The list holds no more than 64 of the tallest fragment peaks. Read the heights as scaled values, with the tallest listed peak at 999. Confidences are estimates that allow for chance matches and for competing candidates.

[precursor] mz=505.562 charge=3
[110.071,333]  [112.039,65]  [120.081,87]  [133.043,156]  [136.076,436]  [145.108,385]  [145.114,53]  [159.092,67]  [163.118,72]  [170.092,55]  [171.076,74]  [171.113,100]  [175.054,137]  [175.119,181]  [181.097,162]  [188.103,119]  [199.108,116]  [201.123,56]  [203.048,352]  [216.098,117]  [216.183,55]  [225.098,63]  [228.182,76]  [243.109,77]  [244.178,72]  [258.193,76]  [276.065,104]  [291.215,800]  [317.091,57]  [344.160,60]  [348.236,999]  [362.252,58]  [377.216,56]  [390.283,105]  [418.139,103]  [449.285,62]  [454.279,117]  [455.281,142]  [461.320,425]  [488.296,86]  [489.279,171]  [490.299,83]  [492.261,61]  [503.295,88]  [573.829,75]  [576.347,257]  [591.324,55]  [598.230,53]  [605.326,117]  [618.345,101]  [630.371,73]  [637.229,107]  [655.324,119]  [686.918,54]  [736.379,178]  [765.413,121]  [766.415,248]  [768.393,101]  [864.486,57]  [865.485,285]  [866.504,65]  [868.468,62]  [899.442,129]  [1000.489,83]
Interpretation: (+42.01)-C(+57.02)NTPTYC(+57.02)DLGK(+144.10)
Est. probability: 0.99
PTMs: acetylation on the N-terminus, carbamidomethylation on C1, carbamidomethylation on C7 and an iTRAQ 4-plex tag on K11; Formula: C60[13C]3H99N16[15N]O22S2; Calculated mass: 1513.6663 Da; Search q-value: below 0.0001; Source protein: Non-selective voltage-gated ion channel VDAC3 (Vdac3, Q60931); Residues: 2-12; Taxon: Mus musculus; Measured neutral mass: 1513.664 Da
Fragment annotation: {"y1": 291.215, "y2": 348.236, "y3": 461.320, "y4": 576.347, "y5": 736.379, "y6": 899.442, "y7": 1000.489, "b1": 203.048, "b2": 317.091, "b3": 418.139, "b5-H2O": 598.230, "a1": 175.054, "LG internal": 171.113, "TP-H2O internal": 181.097, "NT-CO internal": 188.103, "TP internal": 199.108, "NT internal": 216.098, "C(+57.02)D internal": 276.065, "PTYC(+57.02)D internal": 637.229, "Imm-C(cam)": 133.043, "Imm-Y": 136.076, "cleaved tag": 145.108}

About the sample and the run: Sample organism: Mus musculus. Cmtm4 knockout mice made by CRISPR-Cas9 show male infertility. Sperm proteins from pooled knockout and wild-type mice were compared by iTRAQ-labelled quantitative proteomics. Experimental condition: material: sperm; itraq mix: Cmtm4 knockout and wild type. Proteins were digested with trypsin. Acquisition was done on Q Exactive.